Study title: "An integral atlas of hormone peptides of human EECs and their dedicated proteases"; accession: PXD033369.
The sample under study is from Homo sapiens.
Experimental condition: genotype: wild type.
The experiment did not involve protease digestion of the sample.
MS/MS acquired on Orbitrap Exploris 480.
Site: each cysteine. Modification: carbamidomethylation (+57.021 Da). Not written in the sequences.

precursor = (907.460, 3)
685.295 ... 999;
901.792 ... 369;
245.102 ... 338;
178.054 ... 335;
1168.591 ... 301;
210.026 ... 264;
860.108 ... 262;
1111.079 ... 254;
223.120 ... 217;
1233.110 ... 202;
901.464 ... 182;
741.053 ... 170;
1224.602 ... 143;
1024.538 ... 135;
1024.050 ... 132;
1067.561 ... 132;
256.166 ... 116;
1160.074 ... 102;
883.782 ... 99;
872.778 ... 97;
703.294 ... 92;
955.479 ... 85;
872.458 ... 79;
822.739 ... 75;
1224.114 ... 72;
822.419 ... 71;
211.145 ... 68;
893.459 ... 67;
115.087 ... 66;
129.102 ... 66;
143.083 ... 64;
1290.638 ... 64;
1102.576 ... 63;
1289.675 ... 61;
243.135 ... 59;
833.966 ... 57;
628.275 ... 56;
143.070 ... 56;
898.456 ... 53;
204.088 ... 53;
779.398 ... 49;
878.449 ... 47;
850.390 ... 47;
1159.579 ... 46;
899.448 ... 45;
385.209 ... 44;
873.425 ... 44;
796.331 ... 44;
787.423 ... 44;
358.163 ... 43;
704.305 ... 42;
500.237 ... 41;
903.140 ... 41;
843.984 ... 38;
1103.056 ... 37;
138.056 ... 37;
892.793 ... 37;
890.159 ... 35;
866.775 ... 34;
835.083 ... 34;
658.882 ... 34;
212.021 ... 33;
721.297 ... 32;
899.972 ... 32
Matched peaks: y10++ (658.882), y12++ +QE (787.423), y13++ +L (843.984), y17++ (1024.050), y18++ +S (1067.561), y19++ +S (1111.079), y20++ +D (1168.591), y21++ +E (1233.110), y22+++ +L (860.108), y23+++ +A (883.782), b2 +AA (143.083), b3 +L (256.166), b4 +E (385.209), b5 +D (500.237), y14-NH3++ (899.972), y19-NH3++ (1102.576), y20-H2O++ (1159.579), y20-NH3++ (1160.074), y21-H2O++ (1224.114), y21-NH3++ (1224.602), a2 (115.087), precursor-H2O+++ (901.464), precursor-NH3+++ (901.792), int(LED) (358.163)
Likeliest peptide: AALEDSSGSSELQEIMRRRQEKIS (confidence 0.90)
Chemical formula: C110H190N36O42S | Intensity explained: 40% | Protein: Epidermal growth factor receptor kinase substrate 8 (EPS8, Q12929) | Protein positions: 782-805 | Protein's organism: Homo sapiens | Order taken from the database: G8-E11, Q13-E14, I15-S24